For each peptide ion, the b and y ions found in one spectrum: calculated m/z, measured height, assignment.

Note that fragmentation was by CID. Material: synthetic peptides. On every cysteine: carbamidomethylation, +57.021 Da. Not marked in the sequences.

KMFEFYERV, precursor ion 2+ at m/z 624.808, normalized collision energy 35
- 260.1427 (7) [b2];
- 274.1874 (8) [y2];
- 342.1647 (1) [b5++];
- 357.1845 (1) [y5++];
- 403.2299 (7) [y3];
- 407.2112 (5) [b3];
- 488.2177 (1) [b7++];
- 495.2400 (1) [y7++];
- 536.2537 (8) [b4];
- 560.7603 (1) [y8++];
- 566.2682 (59) [b8++];
- 566.2933 (59) [y4];
- 683.3221 (6) [b5];
- 713.3617 (49) [y5];
- 842.4043 (35) [y6];
- 846.3855 (4) [b6];
- 975.4280 (6) [b7];
- 989.4727 (100) [y7];
- 1120.5132 (77) [y8];
- 1131.5292 (1) [b8]

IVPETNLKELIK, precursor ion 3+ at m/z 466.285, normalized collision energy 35
- 147.1128 (1) [y1];
- 187.1441 (1) [y3++];
- 213.1598 (10) [b2];
- 260.1969 (1) [y2];
- 310.2125 (1) [b3];
- 373.2809 (1) [y3];
- 429.2764 (1) [y7++];
- 448.2660 (1) [b8++];
- 479.8002 (1) [y8++];
- 502.3235 (1) [y4];
- 512.7873 (1) [b9++];
- 544.3215 (1) [y9++];
- 592.8479 (100) [y10++];
- 625.8714 (1) [b11++];
- 630.4185 (1) [y5];
- 642.3821 (1) [y11++];
- 654.3457 (1) [b6];
- 743.5026 (1) [y6];
- 958.5931 (1) [y8];
- 1024.5674 (1) [b9];
- 1184.6885 (1) [y10]

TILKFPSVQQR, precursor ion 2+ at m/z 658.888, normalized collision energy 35
- 215.1390 (5) [b2];
- 302.1969 (1) [b5++];
- 303.1775 (1) [y2];
- 309.1719 (1) [y5++];
- 328.2231 (6) [b3];
- 350.7232 (1) [b6++];
- 357.6983 (1) [y6++];
- 394.2393 (1) [b7++];
- 431.2325 (6) [y7++];
- 431.2361 (6) [y3];
- 456.3181 (9) [b4];
- 495.2800 (14) [y8++];
- 507.8028 (1) [b9++];
- 530.3045 (3) [y4];
- 551.8220 (28) [y9++];
- 571.8320 (1) [b10++];
- 603.3865 (33) [b5];
- 608.3641 (1) [y10++];
- 617.3365 (4) [y5];
- 700.4392 (1) [b6];
- 714.3893 (100) [y6];
- 787.4713 (1) [b7];
- 861.4577 (72) [y7];
- 886.5397 (1) [b8];
- 989.5527 (11) [y8];
- 1014.5983 (1) [b9];
- 1102.6367 (5) [y9];
- 1142.6569 (1) [b10]

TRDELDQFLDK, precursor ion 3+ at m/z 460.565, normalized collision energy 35
- 147.1128 (7) [y1];
- 187.0951 (1) [b3++];
- 188.1155 (1) [y3++];
- 251.6164 (3) [b4++];
- 258.1561 (6) [b2];
- 261.6497 (7) [y4++];
- 262.1397 (36) [y2];
- 308.1585 (43) [b5++];
- 325.6790 (28) [y5++];
- 365.6719 (100) [b6++];
- 373.1830 (5) [b3];
- 375.2238 (83) [y3];
- 383.1925 (39) [y6++];
- 429.7012 (58) [b7++];
- 439.7346 (12) [y7++];
- 502.2256 (40) [b4];
- 503.2354 (65) [b8++];
- 522.2922 (91) [y4];
- 559.7775 (37) [b9++];
- 561.7693 (6) [y9++];
- 615.3097 (45) [b5];
- 617.2910 (28) [b10++];
- 639.8199 (1) [y10++];
- 650.3508 (52) [y5];
- 730.3366 (24) [b6];
- 765.3777 (51) [y6];
- 858.3952 (8) [b7];
- 878.4618 (1) [y7];
- 1005.4636 (2) [b8];
- 1007.5044 (1) [y8];
- 1118.5476 (1) [b9]

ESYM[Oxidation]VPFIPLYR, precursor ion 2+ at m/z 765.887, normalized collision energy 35
- 338.1823 (1) [y2];
- 380.1452 (1) [b3];
- 451.2664 (1) [y3];
- 502.8000 (1) [y8++];
- 527.1806 (4) [b4];
- 548.3191 (52) [y4];
- 576.3177 (1) [y9++];
- 626.2490 (24) [b5];
- 657.8494 (4) [y10++];
- 661.4032 (3) [y5];
- 701.3654 (1) [y11++];
- 723.3018 (1) [b6];
- 808.4716 (2) [y6];
- 870.3702 (1) [b7];
- 905.5244 (100) [y7];
- 983.4543 (19) [b8];
- 1004.5928 (8) [y8];
- 1080.5071 (1) [b9];
- 1151.6282 (2) [y9];
- 1193.5911 (1) [b10];
- 1314.6915 (1) [y10];
- 1356.6544 (1) [b11]

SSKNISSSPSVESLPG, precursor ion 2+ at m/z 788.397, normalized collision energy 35
- 286.1761 (1) [y3];
- 303.1663 (1) [b3];
- 373.2082 (1) [y4];
- 396.1983 (1) [b8++];
- 417.2092 (1) [b4];
- 488.2407 (1) [b10++];
- 502.2508 (3) [y5];
- 530.2933 (10) [b5];
- 601.3192 (2) [y6];
- 602.2962 (2) [b12++];
- 617.3253 (15) [b6];
- 645.8123 (5) [b13++];
- 688.3512 (18) [y7];
- 701.3646 (12) [y14++];
- 702.3542 (38) [b14++];
- 704.3574 (12) [b7];
- 750.8807 (69) [b15++];
- 785.4039 (1) [y8];
- 791.3893 (3) [b8];
- 872.4360 (12) [y9];
- 888.4421 (2) [b9];
- 959.4680 (4) [y10];
- 975.4742 (1) [b10];
- 1046.5000 (9) [y11];
- 1074.5426 (10) [b11];
- 1159.5841 (1) [y12];
- 1203.5852 (5) [b12];
- 1273.6271 (1) [y13];
- 1290.6172 (5) [b13];
- 1403.7013 (100) [b14]

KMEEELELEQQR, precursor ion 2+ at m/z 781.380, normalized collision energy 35
- 260.1427 (6) [b2];
- 303.1775 (7) [y2];
- 389.1853 (14) [b3];
- 431.2361 (47) [y3];
- 445.2022 (1) [b7++];
- 458.2484 (1) [y7++];
- 518.2279 (10) [b4];
- 522.7697 (1) [y8++];
- 560.2787 (71) [y4];
- 566.2656 (1) [b9++];
- 587.2910 (2) [y9++];
- 630.2949 (9) [b10++];
- 647.2705 (15) [b5];
- 651.8123 (4) [y10++];
- 673.3628 (100) [y5];
- 694.3241 (3) [b11++];
- 717.3325 (12) [y11++];
- 760.3546 (40) [b6];
- 802.4053 (88) [y6];
- 889.3972 (40) [b7];
- 915.4894 (94) [y7];
- 1002.4812 (41) [b8];
- 1044.5320 (73) [y8];
- 1131.5238 (40) [b9];
- 1173.5746 (62) [y9];
- 1259.5824 (11) [b10];
- 1302.6172 (84) [y10];
- 1387.6410 (15) [b11];
- 1433.6577 (71) [y11]

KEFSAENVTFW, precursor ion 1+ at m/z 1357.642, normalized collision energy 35
- 405.2133 (1) [b3];
- 453.2133 (1) [y3];
- 492.2453 (1) [b4];
- 552.2817 (1) [y4];
- 563.2824 (3) [b5];
- 666.3246 (1) [y5];
- 692.3250 (13) [b6];
- 795.3672 (1) [y6];
- 806.3679 (6) [b7];
- 866.4043 (1) [y7];
- 905.4363 (42) [b8];
- 953.4363 (3) [y8];
- 1006.4840 (25) [b9];
- 1100.5048 (4) [y9];
- 1153.5524 (100) [b10];
- 1229.5474 (1) [y10]

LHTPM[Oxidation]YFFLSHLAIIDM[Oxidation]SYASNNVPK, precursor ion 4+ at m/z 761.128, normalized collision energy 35
- 225.1290 (1) [b4++];
- 229.1421 (2) [y4++];
- 244.1656 (15) [y2];
- 251.1503 (3) [b2];
- 286.1635 (1) [y5++];
- 343.2340 (5) [y3];
- 352.1979 (2) [b3];
- 365.1981 (1) [y7++];
- 380.1783 (1) [b6++];
- 446.7298 (4) [y8++];
- 449.2507 (1) [b4];
- 457.2769 (2) [y4];
- 464.2253 (2) [b11+++];
- 490.2458 (6) [y9++];
- 501.9200 (3) [b12+++];
- 525.5990 (1) [b13+++];
- 527.2468 (1) [b8++];
- 563.2937 (4) [b14+++];
- 571.3198 (7) [y5];
- 596.2861 (11) [b5];
- 600.9883 (3) [b15+++];
- 621.2770 (7) [y11++];
- 627.3048 (12) [b10++];
- 639.3307 (5) [b16+++];
- 658.3519 (17) [y6];
- 663.6752 (16) [y18+++];
- 677.8190 (8) [y12++];
- 688.3425 (14) [b17+++];
- 712.6980 (11) [y19+++];
- 717.3531 (29) [b18+++];
- 729.3890 (68) [y7];
- 734.3610 (7) [y13++];
- 752.3763 (100) [b12++];
- 769.8796 (1) [y14++];
- 771.7076 (2) [b19+++];
- 787.8948 (20) [b13++];
- 795.3867 (12) [b20+++];
- 816.0753 (2) [y21+++];
- 824.3973 (3) [b21+++];
- 826.4216 (3) [y15++];
- 844.4369 (39) [b14++];
- 892.4523 (11) [y8];
- 894.9511 (6) [y16++];
- 897.4379 (4) [y23+++];
- 900.9789 (68) [b15++];
- 906.4178 (5) [b7];
- 958.4924 (15) [b16++];
- 965.7997 (8) [b25+++];
- 976.8068 (2) [y25+++];
- 979.4843 (4) [y9];
- 1032.0101 (10) [b17++];
- 1053.4862 (2) [b8];
- 1068.5433 (3) [y19++];
- 1075.5261 (18) [b18++];
- 1126.5198 (1) [y10];
- 1142.0775 (1) [y20++];
- 1166.5703 (2) [b9];
- 1192.5763 (4) [b20++];
- 1223.6093 (1) [y21++];
- 1241.5466 (1) [y11];
- 1253.6023 (1) [b10];
- 1293.1138 (1) [b22++];
- 1297.1270 (1) [y22++];
- 1350.1353 (1) [b23++];
- 1354.6307 (1) [y12];
- 1448.1958 (1) [b25++];
- 1464.7065 (1) [y25++];
- 1574.7825 (1) [b13]